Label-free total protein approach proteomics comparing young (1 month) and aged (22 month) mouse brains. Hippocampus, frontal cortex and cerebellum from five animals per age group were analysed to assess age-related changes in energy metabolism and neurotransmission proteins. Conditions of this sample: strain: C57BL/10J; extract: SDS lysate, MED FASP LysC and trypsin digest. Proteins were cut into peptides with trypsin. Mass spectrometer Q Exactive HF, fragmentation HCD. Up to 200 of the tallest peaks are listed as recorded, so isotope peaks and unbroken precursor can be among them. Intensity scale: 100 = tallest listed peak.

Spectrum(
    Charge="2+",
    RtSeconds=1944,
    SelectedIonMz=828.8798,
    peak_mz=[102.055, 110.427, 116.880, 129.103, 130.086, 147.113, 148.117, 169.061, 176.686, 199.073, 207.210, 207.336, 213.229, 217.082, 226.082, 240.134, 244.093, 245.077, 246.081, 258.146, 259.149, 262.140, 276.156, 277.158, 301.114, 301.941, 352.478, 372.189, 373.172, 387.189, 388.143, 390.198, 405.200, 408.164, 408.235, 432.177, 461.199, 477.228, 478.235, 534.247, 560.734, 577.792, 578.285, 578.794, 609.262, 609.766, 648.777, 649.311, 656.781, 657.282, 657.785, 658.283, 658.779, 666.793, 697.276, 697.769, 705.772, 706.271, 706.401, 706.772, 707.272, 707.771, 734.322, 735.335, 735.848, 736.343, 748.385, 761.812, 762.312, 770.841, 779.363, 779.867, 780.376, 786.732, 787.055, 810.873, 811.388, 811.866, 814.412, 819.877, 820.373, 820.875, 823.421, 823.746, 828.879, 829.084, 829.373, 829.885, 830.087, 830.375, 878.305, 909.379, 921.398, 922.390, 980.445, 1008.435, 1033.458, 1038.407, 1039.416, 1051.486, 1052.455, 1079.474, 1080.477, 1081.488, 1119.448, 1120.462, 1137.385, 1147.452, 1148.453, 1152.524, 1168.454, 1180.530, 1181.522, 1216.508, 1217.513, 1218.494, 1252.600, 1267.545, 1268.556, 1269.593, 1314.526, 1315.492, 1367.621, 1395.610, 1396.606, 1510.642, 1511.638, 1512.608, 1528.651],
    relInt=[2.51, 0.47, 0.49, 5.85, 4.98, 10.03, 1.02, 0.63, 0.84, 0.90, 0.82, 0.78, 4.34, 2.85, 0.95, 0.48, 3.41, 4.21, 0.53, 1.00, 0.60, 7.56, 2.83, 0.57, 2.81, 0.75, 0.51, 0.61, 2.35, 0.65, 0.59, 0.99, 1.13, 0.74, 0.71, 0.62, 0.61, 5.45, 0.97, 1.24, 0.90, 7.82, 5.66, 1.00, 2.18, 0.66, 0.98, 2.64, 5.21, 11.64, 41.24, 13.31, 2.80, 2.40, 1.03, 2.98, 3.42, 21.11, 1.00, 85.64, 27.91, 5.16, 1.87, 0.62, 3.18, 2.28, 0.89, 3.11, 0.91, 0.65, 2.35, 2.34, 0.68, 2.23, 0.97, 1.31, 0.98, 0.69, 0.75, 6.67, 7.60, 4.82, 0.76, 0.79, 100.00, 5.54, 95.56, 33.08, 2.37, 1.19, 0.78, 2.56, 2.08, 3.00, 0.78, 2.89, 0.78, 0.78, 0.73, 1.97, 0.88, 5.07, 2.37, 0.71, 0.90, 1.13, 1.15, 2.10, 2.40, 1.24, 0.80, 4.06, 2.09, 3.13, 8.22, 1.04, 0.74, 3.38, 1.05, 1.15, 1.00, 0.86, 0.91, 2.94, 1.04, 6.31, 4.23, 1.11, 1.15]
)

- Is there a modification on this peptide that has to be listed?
  Yes. To report: acetylation on the N-terminus.

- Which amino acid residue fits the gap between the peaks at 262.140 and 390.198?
  The gap amounts to 128.058; the matching residue is glutamine (Q) at residue mass 128.059.

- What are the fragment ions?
  129.103 (y1-H2O); 130.086 (y1-NH3); 147.113 (y1); 148.117 (y1 M+1); 169.061 (b2-H2O); 226.082 (b3-H2O); 244.093 (b3); 262.140 (y2); 301.114 (b4); 372.189 (y3-H2O); 373.172 (y3-NH3); 388.143 (b5); 390.198 (y3); 477.228 (y4); 478.235 (y4 M+1); 577.792 (y10++); 578.285 (y5); 649.311 (y6); 735.848 (y14++); 736.343 (y14++ M+1); 748.385 (y7); 770.841 (y15-NH3++); 779.363 (y15++); 779.867 (y15++ M+1); 780.376 (y15++ M+2); 819.877 (p-H2O++); 820.373 (p-NH3++); 820.875 (p-NH3++ M+1); 828.879 (p++); 829.373 (p++ M+1); 909.379 (b9); 980.445 (a10); 1008.435 (b10); 1051.486 (a11); 1079.474 (b11); 1080.477 (b11 M+1); 1081.488 (b11 M+2); 1152.524 (a12); 1180.530 (b12); 1252.600 (y11-NH3); 1267.545 (b13); 1268.556 (b13 M+1); 1269.593 (y11); 1367.621 (a14); 1395.610 (b14); 1396.606 (b14 M+1); 1510.642 (b15); 1511.638 (b15 M+1)

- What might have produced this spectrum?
  (ac)-GSGGSDSYRVATSQDK, probability 99%

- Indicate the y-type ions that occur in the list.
  y1, y2, y3, y4, y5, y6, y7, y10, y11, y14 and y15.

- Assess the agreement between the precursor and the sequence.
  Theoretical m/z = 828.8766, thus error = +3.8 ppm.

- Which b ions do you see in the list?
  b3, b4, b5, b9, b10, b11, b12, b13, b14 and b15.

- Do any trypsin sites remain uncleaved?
  n = 1; after R9.